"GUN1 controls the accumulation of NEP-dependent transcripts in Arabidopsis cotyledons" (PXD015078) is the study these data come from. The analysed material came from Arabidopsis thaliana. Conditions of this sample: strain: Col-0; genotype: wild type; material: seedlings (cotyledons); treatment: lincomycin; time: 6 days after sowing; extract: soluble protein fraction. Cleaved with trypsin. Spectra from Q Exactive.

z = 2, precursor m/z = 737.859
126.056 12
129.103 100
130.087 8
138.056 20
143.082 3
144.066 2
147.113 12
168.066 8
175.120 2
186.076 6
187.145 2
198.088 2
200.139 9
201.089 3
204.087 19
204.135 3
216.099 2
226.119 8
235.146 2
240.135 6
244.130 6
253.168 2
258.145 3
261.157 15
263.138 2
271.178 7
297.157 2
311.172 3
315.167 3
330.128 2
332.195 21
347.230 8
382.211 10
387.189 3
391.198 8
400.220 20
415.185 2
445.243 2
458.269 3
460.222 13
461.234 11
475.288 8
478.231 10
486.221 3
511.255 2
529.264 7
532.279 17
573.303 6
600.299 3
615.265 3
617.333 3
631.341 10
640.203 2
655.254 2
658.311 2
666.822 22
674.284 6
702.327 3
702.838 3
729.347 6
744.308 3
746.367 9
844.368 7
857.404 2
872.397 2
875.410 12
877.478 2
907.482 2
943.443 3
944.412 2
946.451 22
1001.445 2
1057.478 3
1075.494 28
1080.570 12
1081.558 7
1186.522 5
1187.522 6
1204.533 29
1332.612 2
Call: AAKEEAEDVAEANK
Assignment confidence: 99%
PTMs: none
Theoretical neutral mass: 1473.6947 Da
Share of listed intensity explained: 68%
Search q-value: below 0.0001
Order taken from the database: none
Peak labels: 129.10 [y1-H2O], 130.09 [y1-NH3], 143.08 [b2], 147.11 [y1], 200.14 [int. AK], 201.09 [int. EA], 240.14 [int. KE-H2O], 244.13 [y2-NH3], 253.17 [b3-H2O], 258.15 [int. KE], 261.16 [y2], 271.18 [b3], 315.17 [y3-NH3], 330.13 [int. EEA], 332.20 [y3], 382.21 [b4-H2O], 387.19 [int. KEE], 400.22 [b4], 415.19 [int. AEDV], 461.23 [y4], 511.26 [b5-H2O], 529.26 [b5], 532.28 [y5], 600.30 [b6], 631.34 [y6], 658.31 [y12-NH3++], 666.82 [y12++], 702.33 [y13++], 729.35 [b7], 746.37 [y7], 844.37 [b8], 857.40 [y8-H2O], 875.41 [y8], 943.44 [b9], 946.45 [y9], 1057.48 [y10-H2O], 1075.49 [y10], 1186.52 [y11-H2O], 1187.52 [y11-NH3], 1204.53 [y11], 1332.61 [y12]